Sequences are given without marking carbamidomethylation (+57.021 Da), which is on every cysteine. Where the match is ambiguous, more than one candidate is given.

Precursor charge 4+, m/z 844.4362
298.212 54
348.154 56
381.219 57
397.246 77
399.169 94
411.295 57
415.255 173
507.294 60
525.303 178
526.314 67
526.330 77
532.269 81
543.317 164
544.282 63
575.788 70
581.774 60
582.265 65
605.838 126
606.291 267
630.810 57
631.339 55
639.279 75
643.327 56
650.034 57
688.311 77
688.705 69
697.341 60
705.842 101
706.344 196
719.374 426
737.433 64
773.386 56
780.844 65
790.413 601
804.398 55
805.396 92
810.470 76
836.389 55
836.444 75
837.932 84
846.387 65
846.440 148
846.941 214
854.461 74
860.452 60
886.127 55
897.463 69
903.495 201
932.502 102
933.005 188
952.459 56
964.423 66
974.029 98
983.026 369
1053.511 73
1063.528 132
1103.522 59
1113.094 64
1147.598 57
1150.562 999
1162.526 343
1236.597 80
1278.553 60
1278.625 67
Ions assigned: y10 at 1150.562 | y7 at 790.413 | y6 at 719.374 | b20(2+) at 983.026 | y5 at 606.291 | y8 at 903.495 | b19(2+)+i at 933.005 | y9 at 1063.528 | b13(2+) at 605.838 | b19(2+) at 932.502 | y12(2+) at 705.842 | b20-18(2+) at 974.029 | y9(2+) at 532.269 | b17(2+) at 810.470 | y10(2+) at 575.788 | b10 at 897.463 | b9 at 737.433 | b22(2+) at 1113.094 | y12-17(2+) at 697.341 | b23-18(2+) at 1147.598 | y7-17 at 773.386 | int(PYS) at 348.154 | b26(3+) at 886.127 | int(LAL) at 298.212
Candidate: KAGPALAAGCTIVIKPAEDTPYSCLALCDLAK - probable, 90%
Modifications: only the fixed ones
Chemical formula: C147H244N38O46S3
Explained intensity: 55%
Measured neutral mass: 3373.716 Da
Order not fixed by the main ion series: K1-G9, T11-V13, I14-A17, E18-D19, P21-Y22, C28-K32

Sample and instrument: organism=Adineta vaga. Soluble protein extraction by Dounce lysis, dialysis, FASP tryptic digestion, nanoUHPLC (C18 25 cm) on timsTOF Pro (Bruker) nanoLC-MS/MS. Recorded for this sample: material: whole animal soluble protein extract. enzyme=trypsin. Measured on timsTOF Pro.